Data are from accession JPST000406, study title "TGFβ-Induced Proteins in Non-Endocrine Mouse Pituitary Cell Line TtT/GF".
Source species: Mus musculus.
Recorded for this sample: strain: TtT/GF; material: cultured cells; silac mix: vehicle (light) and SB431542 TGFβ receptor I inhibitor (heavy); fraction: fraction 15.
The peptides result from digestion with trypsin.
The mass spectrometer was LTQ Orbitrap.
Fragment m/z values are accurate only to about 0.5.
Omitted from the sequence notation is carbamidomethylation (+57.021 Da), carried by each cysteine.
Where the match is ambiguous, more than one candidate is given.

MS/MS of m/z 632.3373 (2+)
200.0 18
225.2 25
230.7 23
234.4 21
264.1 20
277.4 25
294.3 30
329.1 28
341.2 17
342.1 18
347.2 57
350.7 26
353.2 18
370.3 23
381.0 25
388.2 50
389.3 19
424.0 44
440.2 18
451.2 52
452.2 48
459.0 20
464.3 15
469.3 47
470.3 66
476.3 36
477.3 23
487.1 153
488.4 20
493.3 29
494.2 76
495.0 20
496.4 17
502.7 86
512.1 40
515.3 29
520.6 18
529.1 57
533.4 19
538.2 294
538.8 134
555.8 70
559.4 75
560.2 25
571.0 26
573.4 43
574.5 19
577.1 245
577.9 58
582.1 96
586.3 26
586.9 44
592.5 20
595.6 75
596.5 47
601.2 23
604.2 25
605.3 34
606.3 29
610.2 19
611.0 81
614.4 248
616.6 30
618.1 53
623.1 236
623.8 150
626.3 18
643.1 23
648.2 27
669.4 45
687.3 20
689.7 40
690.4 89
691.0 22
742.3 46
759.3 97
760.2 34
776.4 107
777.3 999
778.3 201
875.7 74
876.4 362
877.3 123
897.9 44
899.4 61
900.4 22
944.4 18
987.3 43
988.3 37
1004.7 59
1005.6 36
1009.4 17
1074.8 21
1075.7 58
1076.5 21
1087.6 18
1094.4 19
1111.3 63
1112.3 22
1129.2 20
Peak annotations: 777.3: y7; 876.4: y8; 538.2: y10^2+; 577.1: y5; 623.1: parent-18^2+; 778.3: y7 M+1; 487.1: b5; 877.3: y8 M+1; 759.3: y7-18; 582.1: y11^2+; 690.4: y6; 502.7: y9^2+; 1111.3: b11; 899.4: b9-18; 577.9: y5 M+1; 347.2: y3; 388.2: b4; 476.3: y4; 329.1: y3-18; 1112.3: b11 M+1
Suggested sequence: TSAQVSLTEGHK[Label:13C(6)]
Conf.: secure
Modifications: a heavy SILAC label on K12; Chemical formula: C46[13C]6H88N16O20; Calculated mass: 1262.6562 Da; Mass error: +3.0 ppm; Share of listed intensity explained: 52%; Bond coverage: 10 of 11; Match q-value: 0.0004; Species: Mus musculus